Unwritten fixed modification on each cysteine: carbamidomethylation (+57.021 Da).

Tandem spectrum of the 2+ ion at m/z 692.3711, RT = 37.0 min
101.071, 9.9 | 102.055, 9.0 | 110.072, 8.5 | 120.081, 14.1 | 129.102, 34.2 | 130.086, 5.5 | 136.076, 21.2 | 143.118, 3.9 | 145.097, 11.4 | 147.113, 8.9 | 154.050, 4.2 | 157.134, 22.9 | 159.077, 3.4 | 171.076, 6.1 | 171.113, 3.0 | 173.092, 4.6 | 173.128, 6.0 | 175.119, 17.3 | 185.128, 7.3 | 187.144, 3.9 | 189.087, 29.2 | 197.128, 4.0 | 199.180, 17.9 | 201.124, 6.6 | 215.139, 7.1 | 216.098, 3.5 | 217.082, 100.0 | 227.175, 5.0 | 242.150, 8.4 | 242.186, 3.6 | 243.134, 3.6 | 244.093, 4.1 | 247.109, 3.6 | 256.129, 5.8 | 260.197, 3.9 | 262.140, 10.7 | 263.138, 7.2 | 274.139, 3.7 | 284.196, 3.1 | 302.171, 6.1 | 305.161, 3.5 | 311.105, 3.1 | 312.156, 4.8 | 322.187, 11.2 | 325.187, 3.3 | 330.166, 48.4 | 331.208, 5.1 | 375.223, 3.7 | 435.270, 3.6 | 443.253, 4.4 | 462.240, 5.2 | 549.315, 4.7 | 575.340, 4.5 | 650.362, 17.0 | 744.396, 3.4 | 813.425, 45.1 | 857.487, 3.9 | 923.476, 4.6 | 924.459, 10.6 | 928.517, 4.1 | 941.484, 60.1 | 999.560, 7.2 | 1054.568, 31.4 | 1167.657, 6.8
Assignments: 217.082 -> b2; 941.484 -> y7; 330.166 -> b3; 813.425 -> y6; 1054.568 -> y8; 189.087 -> a2; 136.076 -> imm. Y; 199.180 -> internal II-CO; 175.119 -> y1; 650.362 -> y5; 120.081 -> imm. F; 322.187 -> y2; 924.459 -> y7-NH3; 101.071 -> imm. Q; 102.055 -> imm. E; 242.150 -> internal IQ; 215.139 -> internal EI-CO; 1167.657 -> y9; 302.171 -> a3; 462.240 -> y7-H2O²⁺; 227.175 -> internal II; 312.156 -> b3-H2O; 549.315 -> y4; 923.476 -> y7-H2O; 443.253 -> b4; 435.270 -> y3; 243.134 -> internal EI; 305.161 -> y2-NH3; 216.098 -> internal TN
Plausible peptides: {"SEIIQYTNIFR": 0.99}
Elemental formula: C63H98N16O19; Error: +5.9 ppm; Bond coverage: 9 of 10; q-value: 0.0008; Source protein: Probable acetolactate synthase small subunit (ilvH, O27492); Location: 106-116; Organism: Methanothermobacter thermautotrophicus; Residues whose order the peaks leave open: S1-E2

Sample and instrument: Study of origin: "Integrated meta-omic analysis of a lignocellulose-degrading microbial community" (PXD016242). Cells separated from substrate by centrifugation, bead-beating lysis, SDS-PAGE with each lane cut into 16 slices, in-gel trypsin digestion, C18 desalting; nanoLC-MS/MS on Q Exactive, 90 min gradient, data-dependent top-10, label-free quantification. Conditions of this sample: organism: SEM1b microbial consortium (Ruminiclostridium thermocellum, Coprothermobacter proteolyticus, Methanothermobacter thermautotrophicus and others); material: cells from culture; medium: spruce cellulose medium; time: 13 h. For digestion, trypsin was used. Fragmentation by HCD; spectra measured on Q Exactive.